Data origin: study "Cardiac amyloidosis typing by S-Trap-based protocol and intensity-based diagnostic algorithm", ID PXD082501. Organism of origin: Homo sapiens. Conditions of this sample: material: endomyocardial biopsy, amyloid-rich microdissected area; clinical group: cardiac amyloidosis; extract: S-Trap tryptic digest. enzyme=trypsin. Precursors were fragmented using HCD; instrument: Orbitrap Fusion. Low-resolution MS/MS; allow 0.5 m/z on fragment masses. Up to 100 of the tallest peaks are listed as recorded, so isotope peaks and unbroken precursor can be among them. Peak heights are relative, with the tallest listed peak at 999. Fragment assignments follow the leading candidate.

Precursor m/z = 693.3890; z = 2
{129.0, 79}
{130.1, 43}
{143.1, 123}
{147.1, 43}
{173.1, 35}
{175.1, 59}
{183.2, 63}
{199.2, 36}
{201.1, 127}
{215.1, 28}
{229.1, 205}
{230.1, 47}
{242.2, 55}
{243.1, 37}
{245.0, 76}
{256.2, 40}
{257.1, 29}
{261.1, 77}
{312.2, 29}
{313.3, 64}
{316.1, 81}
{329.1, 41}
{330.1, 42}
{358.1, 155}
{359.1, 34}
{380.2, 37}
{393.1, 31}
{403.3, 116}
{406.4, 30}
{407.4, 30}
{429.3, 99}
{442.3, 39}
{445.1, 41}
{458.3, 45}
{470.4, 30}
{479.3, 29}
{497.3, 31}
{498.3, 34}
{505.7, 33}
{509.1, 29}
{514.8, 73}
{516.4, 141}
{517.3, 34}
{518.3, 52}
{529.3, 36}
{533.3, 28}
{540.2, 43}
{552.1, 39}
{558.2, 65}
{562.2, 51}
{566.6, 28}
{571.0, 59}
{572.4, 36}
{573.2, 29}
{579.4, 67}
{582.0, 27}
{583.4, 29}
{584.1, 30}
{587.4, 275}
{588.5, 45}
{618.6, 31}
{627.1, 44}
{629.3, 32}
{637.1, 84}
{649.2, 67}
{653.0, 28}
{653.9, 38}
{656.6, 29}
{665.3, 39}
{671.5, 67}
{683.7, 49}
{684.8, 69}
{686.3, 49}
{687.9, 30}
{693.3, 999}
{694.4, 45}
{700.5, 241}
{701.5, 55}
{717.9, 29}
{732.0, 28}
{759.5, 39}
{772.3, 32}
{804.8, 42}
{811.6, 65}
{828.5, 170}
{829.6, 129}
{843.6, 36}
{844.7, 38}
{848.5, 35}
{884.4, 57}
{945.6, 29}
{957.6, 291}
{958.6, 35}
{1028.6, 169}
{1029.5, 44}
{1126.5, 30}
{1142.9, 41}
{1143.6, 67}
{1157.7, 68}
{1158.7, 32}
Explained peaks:
147.1 → y1 +K
261.1 → y3 +GG
403.3 → y4 +K(me)
516.4 → y5 +L
587.4 → y6 +A
700.5 → y7 +L
828.5 → y8 +Q
957.6 → y9 +E
479.3 → y9++
1028.6 → y10 +A
514.8 → y10++
1157.7 → y11 +E
579.4 → y11++
229.1 → b2 +LD
358.1 → b3 +E
429.3 → b4 +A
558.2 → b5 +E
686.3 → b6 +Q
540.2 → b5-H2O
201.1 → a2
359.1 → b3 M+1
517.3 → y5 M+1
588.5 → y6 M+1
701.5 → y7 M+1
958.6 → y9 M+1
1029.5 → y10 M+1
1158.7 → y11 M+1
Peptide: LDEAEQLALK(me)GGK (prob. 45%); or LDEAEQIALK(me)GGK (prob. 45%)
Precursor neutral mass: 1384.763 Da